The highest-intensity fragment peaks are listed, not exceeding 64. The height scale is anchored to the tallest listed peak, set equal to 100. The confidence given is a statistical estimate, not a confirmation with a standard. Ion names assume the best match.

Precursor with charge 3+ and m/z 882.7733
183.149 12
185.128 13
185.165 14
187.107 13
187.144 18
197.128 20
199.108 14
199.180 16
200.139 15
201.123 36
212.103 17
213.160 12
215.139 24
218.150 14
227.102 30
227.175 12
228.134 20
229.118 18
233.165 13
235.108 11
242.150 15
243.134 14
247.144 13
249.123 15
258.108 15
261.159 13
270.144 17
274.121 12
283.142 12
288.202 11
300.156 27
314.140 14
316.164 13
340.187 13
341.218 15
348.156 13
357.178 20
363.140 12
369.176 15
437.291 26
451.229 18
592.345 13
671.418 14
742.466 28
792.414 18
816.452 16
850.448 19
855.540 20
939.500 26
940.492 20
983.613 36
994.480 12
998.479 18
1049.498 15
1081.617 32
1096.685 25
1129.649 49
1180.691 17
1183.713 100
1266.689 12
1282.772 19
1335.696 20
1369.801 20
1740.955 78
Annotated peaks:
218.15	y2 +AK
592.35	y5 +FNI
939.50	y8 +FEA
247.14	b2 +FV
200.14	y2-H2O
201.12	y2-NH3
316.16	b3-H2O
Candidates:
- FVSVTLYGDGAANQGQVFEAFNIAK: uncertain, 60%
- other: uncertain, 40%

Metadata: The biological material was derived from Schistosoma mansoni. Sample conditions: material: male head; time: adult, 45 days after mouse infection; sex: male. Protease used: trypsin.